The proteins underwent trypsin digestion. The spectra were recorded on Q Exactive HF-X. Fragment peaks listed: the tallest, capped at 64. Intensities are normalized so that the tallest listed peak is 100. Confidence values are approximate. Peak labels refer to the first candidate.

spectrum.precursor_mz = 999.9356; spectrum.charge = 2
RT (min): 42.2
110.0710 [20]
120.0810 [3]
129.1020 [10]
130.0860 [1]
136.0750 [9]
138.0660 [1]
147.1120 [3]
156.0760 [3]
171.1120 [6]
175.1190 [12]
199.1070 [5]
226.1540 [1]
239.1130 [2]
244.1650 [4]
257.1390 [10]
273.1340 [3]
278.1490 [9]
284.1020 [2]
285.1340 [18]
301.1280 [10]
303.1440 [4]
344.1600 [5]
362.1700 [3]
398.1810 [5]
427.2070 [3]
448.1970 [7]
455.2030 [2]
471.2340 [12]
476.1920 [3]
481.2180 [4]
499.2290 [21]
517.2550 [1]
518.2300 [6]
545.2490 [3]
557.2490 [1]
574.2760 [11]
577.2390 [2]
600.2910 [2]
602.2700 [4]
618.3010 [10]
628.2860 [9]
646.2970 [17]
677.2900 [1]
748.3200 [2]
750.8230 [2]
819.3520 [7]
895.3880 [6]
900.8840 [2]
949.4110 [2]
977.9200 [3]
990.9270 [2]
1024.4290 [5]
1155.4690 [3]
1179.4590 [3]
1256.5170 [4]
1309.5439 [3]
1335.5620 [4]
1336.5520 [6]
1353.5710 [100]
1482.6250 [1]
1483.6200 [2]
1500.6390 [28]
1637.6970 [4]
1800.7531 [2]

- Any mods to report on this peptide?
  No.

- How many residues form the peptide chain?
  The peptide is 16 residues long.

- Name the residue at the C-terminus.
  Arginine (R).

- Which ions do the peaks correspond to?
  175.1190 (y1) | 518.2300 (y4) | 748.3200 (y6) | 895.3880 (y7) | 1024.4290 (y8) | 1155.4690 (y9) | 1256.5170 (y10) | 1353.5710 (y11) | 677.2900 (y11++) | 1500.6390 (y12) | 750.8230 (y12++) | 1637.6970 (y13) | 819.3520 (y13++) | 1800.7531 (y14) | 900.8840 (y14++) | 949.4110 (y15++) | 199.1070 (b2) | 362.1700 (b3) | 499.2290 (b4) | 646.2970 (b5) | 1335.5620 (y11-H2O) | 1336.5520 (y11-NH3) | 1482.6250 (y12-H2O) | 1483.6200 (y12-NH3) | 344.1600 (b3-H2O) | 481.2180 (b4-H2O) | 628.2860 (b5-H2O) | 171.1120 (a2) | 471.2340 (a4) | 618.3010 (a5) | 990.9270 (p-H2O++) | 257.1390 (int(HF-CO)) | 273.1340 (int(YH-CO)) | 285.1340 (int(HF)) | 301.1280 (int(YH)) | 398.1810 (int(PYH)) | 448.1970 (int(YHF)) | 545.2490 (int(PYHF)) | 110.0710 (imm. H) | 120.0810 (imm. F) | 136.0750 (imm. Y)

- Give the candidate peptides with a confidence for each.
  TPYHFPTMEFTENNDR 99%

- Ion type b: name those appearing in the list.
  b2, b3, b4 and b5.

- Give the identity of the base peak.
  m/z 1353.5710 represents y11, namely the last 11 residues (PTMEFTENNDR), charge 1+.

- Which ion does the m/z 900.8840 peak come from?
  m/z 900.8840 is assigned as y14++, that is, the last 14 residues (YHFPTMEFTENNDR), charge 2+.